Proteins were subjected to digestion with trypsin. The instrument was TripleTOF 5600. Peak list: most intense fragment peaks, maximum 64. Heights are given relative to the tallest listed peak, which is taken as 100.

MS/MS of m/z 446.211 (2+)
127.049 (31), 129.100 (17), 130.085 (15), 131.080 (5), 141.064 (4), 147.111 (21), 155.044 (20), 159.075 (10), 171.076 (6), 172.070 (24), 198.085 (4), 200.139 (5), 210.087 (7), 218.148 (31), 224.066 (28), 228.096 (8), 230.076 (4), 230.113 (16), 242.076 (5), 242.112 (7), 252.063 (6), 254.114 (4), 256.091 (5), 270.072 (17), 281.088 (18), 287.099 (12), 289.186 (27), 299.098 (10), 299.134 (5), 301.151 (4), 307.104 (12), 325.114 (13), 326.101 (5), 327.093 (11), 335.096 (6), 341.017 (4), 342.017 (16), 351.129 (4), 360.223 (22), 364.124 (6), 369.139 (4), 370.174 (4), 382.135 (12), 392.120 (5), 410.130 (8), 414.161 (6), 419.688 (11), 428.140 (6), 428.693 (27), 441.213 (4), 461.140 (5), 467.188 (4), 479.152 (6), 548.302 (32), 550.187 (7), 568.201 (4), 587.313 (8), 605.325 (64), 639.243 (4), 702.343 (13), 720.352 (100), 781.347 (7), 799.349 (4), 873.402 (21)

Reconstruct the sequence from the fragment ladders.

A neutral mass of 890.407 Da follows from the precursor at m/z 446.211 with charge 2+.

y-ion ladder, read starting at the C-terminus, from H2O plus a proton (19.018):
y1 147.111: +128.093 = K
y2 218.148: +71.037 = A
y3 289.186: +71.038 = A
y4 360.223: +71.037 = A
y6 548.302: +188.079 = a gap consistent with G + M, or S + T
y7 605.325: +57.023 = G
y8 720.352: +115.027 = D
MH+ exceeds the last y ion by 171.06, corresponding to a gap consistent with G + N

b ladder, read from the N-terminal end, beginning with a proton (1.007):
b2 172.070: +171.063 = a gap consistent with G + N
b3 287.099: +115.029 = D

Result: [171.063]DG[188.079]AAAK, incomplete where a mass is shown.

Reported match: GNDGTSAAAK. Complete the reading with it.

171.063: GN, 171.064 by calculation
188.079: TS, 188.080 by calculation
Total: 890.409 Da calculated, 890.407 Da from the precursor.

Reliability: 0.99
Fragment assignments:
129.100: y1-H2O
130.085: y1-NH3
131.080: int(GT-CO)
141.064: int(GT-H2O)
147.111: y1
155.044: b2-NH3
159.075: int(GT)
172.070: b2
200.139: y2-H2O
218.148: y2
230.076: int(ND)
230.113: int(SAA)
270.072: b3-NH3
287.099: b3
289.186: y3
301.151: int(SAAA)
327.093: b4-NH3
360.223: y4
428.140: b5-NH3
548.302: y6
587.313: y7-H2O
605.325: y7
702.343: y8-H2O
720.352: y8